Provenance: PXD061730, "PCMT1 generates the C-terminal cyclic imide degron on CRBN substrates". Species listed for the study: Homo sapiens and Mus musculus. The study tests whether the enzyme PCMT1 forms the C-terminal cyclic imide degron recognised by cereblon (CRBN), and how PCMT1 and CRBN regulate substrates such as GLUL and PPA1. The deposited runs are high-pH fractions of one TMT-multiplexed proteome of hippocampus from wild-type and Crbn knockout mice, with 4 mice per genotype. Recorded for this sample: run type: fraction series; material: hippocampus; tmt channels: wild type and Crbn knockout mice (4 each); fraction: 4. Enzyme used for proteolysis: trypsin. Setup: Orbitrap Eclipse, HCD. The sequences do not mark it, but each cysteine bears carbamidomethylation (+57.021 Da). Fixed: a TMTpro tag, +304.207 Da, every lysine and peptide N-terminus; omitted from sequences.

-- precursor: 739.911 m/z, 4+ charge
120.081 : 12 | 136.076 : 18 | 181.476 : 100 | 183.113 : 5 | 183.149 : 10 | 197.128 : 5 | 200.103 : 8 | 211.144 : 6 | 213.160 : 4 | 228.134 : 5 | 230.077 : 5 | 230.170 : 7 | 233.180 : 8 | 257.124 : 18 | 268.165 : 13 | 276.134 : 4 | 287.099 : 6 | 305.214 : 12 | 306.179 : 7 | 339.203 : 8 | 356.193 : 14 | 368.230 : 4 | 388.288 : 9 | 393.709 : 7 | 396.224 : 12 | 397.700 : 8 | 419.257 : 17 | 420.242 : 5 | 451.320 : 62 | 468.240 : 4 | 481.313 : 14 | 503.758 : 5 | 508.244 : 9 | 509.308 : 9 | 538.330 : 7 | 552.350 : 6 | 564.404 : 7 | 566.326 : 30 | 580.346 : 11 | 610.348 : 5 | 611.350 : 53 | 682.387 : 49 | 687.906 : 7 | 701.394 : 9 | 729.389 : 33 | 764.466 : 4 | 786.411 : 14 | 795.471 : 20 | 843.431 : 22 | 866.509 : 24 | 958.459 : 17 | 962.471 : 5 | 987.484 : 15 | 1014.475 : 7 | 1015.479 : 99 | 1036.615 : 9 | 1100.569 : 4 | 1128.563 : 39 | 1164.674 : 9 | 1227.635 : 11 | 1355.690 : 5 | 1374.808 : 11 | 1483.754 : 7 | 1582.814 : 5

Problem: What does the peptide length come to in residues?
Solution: It contains 24 residues.

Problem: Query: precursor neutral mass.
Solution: Mass (neutral) 2955.615 Da, computed as (m/z − 1.00728) × 4.

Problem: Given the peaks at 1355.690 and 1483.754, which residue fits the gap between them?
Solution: Measured gap 128.064 versus residue mass 128.059: a match to glutamine (Q).

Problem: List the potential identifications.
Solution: NFYGGN[Deamidated]GIVGAQVPLGAGIALACK
Confidence: 0.99

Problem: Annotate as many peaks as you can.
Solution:
120.081  immonium F
136.076  immonium Y
183.149  int(PL-28)
197.128  int(VP)
200.103  int(AQ)
211.144  int(PL)
213.160  int(IV)
228.134  int(QV)
230.077  int(GGN[Deamidated])
257.124  int(GAQ)
268.165  int(PLG)
287.099  int(GGN[Deamidated]G)
305.214  whole tag
306.179  y2^2
339.203  int(PLGA)
356.193  int(VGAQ)
396.224  int(AQVP)
419.257  b1
451.320  y1
509.308  int(PLGAGI)
538.330  a2
566.326  b2
611.350  y2
682.387  y3
687.906  y11^2
701.394  a3
729.389  b3
786.411  b4
795.471  y4
843.431  b5
866.509  y5
958.459  b6
987.484  a7
1015.479  b7
1036.615  y7
1100.569  a8
1128.563  b8
1164.674  y9
1227.635  b9
1355.690  b11
1374.808  y11
1483.754  b12
1582.814  b13

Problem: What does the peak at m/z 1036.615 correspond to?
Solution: Peak m/z 1036.615 -> y7: the last 7 residues (GIALACK), charge 1+.

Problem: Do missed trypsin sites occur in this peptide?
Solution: None were missed.

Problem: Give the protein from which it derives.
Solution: Pyruvate dehydrogenase E1 component subunit alpha, somatic form, mitochondrial (PDHA1, P08559, Homo sapiens), residues 159 to 182; the same sequence is also encoded elsewhere (other genes: 1).